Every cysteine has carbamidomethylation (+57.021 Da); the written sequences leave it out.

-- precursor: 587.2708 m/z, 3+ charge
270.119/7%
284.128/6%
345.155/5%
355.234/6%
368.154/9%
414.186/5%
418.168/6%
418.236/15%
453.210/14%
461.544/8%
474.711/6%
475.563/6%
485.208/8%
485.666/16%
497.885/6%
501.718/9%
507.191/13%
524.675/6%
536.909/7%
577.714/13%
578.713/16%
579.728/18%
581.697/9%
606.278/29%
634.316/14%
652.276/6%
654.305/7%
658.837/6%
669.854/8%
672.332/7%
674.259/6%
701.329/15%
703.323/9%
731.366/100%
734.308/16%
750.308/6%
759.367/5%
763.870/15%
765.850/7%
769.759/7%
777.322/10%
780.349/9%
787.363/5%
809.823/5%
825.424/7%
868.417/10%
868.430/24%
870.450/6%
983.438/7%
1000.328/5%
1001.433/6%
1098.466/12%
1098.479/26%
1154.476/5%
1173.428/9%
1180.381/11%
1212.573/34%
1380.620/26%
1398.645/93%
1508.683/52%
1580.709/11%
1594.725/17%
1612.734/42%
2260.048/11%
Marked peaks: 418.236: y3 +KDR; 634.316: y5 +SE; 731.366: y6 +P; 868.430: y7 +H; 983.438: y8 +D; 1098.479: y9 +D; 606.278: y10 2+ +L; 1612.734: y13 +SQW; 1380.620: y11-NH3; 1508.683: y12-NH3; 1594.725: y13-H2O; 345.155: b3-H2O
Candidate: FSQWLDDHPSEKDR (prob. 99%)
PTMs: none | Formula: C77H110N22O26 | Theoretical neutral mass: 1758.7962 Da | Precursor error: -3.2 ppm | Bonds covered: 8 of 13 | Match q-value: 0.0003 | Source protein: Conserved oligomeric Golgi complex subunit 5 (Cog5, Q8C0L8) | Location: 774-787 | Species: Mus musculus

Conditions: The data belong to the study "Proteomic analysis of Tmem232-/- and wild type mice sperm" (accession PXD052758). Organism of origin: Mus musculus. The sample: material: sperm from caudal epididymis; time: 8 weeks old; multiplexed genotypes: Tmem232 knockout and wild type. Proteolysis was carried out with trypsin. Instrument for these spectra: timsTOF Pro. Fragment peaks have been charge-reduced to 1+ wherever their charge could be determined.